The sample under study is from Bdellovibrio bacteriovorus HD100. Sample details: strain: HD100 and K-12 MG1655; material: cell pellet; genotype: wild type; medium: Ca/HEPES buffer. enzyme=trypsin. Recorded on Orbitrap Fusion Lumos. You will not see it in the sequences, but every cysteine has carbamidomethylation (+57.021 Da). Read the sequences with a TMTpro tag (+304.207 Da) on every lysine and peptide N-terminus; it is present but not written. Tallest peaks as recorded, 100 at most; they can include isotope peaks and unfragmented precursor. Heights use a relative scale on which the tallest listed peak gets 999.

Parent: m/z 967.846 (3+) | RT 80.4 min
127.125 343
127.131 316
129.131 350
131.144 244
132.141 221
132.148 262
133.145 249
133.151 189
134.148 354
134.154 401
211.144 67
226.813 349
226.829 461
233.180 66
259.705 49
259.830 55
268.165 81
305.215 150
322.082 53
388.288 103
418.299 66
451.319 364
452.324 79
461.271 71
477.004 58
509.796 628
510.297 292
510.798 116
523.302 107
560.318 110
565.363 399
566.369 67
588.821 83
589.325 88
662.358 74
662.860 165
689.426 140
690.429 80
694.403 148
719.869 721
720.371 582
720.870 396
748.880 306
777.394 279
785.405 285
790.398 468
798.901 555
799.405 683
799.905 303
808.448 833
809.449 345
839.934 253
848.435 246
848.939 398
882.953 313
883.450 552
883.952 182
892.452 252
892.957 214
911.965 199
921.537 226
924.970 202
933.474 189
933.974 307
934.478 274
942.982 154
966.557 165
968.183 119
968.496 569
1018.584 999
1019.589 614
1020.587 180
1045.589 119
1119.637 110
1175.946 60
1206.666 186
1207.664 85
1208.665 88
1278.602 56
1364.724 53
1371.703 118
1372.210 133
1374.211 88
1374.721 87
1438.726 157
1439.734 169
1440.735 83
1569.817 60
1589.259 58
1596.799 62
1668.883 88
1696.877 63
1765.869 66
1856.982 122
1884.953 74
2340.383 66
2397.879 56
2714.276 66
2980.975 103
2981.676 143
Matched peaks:
451.32  y1
565.36  y2
694.40  y3
808.45  y5
921.54  y6
461.27  y6^2
1018.58  y7
509.80  y7^2
1119.64  y8
560.32  y8^2
1206.67  y9
418.30  b1
689.43  b3
1045.59  b7
523.30  b7^2
588.82  b8^2
662.36  b9^2
1438.73  b10
719.87  b10^2
1596.80  b12
798.90  b12^2
848.44  b13^2
790.40  b12-NH3^2
839.93  b13-NH3^2
1765.87  b14-NH3
882.95  b14-H2O^2
883.45  b14-NH3^2
933.47  b15-H2O^2
933.97  b15-NH3^2
211.14  int PL
268.17  int PLG
305.22  tag ion
127.13  reporter ion
127.13  reporter ion
129.13  reporter ion
131.14  reporter ion
132.14  reporter ion
132.15  reporter ion
133.15  reporter ion
133.15  reporter ion
134.15  reporter ion
134.15  reporter ion
452.32  y1 iso1
510.30  y7^2 iso1
510.80  y7^2 iso2
566.37  y2 iso1
589.33  b8^2 iso1
690.43  b3 iso1
720.37  b10^2 iso1
720.87  b10^2 iso2
799.41  b12^2 iso1
799.91  b12^2 iso2
809.45  y5 iso1
848.94  b13^2 iso1
883.95  b14-NH3^2 iso1
934.48  b15-NH3^2 iso1
1019.59  y7 iso1
1020.59  y7 iso2
1207.66  y9 iso1
1208.67  y9 iso2
1439.73  b10 iso1
1440.74  b10 iso2
Peptide candidates:
- IRDGLGEMFDGTVSTPLGGENK: near certain
Mods: only the fixed ones | Elemental formula: C113[13C]14H207N29[15N]4O41S | Monoisotopic mass: 2900.5199 Da | Bond coverage: 15 of 21 | Source protein: UvrABC system protein B (uvrB, Q6MKS1) | Order not fixed by the main ion series: R2-D3, G4-E7, G11-T12